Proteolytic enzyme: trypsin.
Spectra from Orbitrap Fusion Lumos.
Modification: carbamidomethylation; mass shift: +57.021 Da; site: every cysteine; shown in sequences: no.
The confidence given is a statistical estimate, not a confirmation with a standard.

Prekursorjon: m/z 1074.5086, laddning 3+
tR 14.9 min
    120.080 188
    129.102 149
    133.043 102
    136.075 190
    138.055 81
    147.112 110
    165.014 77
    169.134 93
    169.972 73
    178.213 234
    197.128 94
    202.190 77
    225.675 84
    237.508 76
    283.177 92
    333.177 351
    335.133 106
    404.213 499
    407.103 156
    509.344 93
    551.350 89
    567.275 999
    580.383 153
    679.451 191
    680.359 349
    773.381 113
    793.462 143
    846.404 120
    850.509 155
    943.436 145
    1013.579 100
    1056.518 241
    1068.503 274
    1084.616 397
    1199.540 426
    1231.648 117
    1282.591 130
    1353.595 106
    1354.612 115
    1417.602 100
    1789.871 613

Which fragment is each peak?
567.275 y5; 404.213 y4; 1199.540 y10; 1084.616 b11; 333.177 y3; 680.359 y6; 1068.503 y9; 679.451 b7; 136.075 Y immonium; 120.080 F immonium; 407.103 internal-MCD; 850.509 b9; 580.383 b6; 129.102 y1-H2O; 846.404 b17^2+; 773.381 b16-NH3^2+; 147.112 y1; 335.133 internal-NGY; 133.043 C(cam) immonium; 1417.602 y12; 1013.579 b10; 197.128 internal-PV; 509.344 b5; 169.134 internal-PV-CO; 551.350 internal-PVIAAV

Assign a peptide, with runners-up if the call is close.
1. KPVIAAVNGYAFGGGCELAM[Oxidation]MCDIIYAGEK (98%)

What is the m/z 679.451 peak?
m/z: 679.451 | Ion: b7 | Description: the first 7 residues (KPVIAAV), charge 1+

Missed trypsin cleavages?
Zero.

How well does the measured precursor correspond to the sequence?
-0.8 ppm, based on a calculated m/z of 1074.5095.